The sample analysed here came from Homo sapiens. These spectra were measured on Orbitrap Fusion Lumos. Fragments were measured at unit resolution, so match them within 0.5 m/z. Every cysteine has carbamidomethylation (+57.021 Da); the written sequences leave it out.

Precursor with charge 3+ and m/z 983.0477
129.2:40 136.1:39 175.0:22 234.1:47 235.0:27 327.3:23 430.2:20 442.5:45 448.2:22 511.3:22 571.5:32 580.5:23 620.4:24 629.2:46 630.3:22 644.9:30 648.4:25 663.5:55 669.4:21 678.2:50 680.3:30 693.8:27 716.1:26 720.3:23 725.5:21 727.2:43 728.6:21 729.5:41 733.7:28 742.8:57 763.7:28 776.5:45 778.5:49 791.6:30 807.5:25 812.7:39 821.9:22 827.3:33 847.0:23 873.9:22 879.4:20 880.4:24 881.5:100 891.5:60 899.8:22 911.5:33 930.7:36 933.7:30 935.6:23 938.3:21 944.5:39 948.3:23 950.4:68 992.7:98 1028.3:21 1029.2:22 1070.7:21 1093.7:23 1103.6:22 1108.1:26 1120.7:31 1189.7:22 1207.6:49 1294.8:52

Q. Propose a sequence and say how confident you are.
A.
1) GLRDS[+79.9663]HS[+79.9663]S[+79.9663]EEDEASSQTDLSQTISK (confidence 0.99)

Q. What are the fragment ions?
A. 129.2 -> y_1-H2O, 234.1 -> y_2, 327.3 -> b_3, 448.2 -> y_4 or b_7-H2O^2, 511.3 -> b_5-H3PO4, 663.5 -> y_6, 678.2 -> b_11-H3PO4^2, 727.2 -> b_11^2, 742.8 -> b_12-H3PO4^2, 776.5 -> y_7, 778.5 -> b_13-H3PO4^2, 791.6 -> b_20^3 or b_12^2, 821.9 -> b_14-H3PO4^2, 827.3 -> b_13^2, 891.5 -> y_8, 950.4 -> parent-H3PO4^3, 992.7 -> y_9, 1029.2 -> b_17^2, 1103.6 -> y_10-NH3, 1120.7 -> y_10, 1189.7 -> y_11-H2O, 1207.6 -> y_11, 1294.8 -> y_12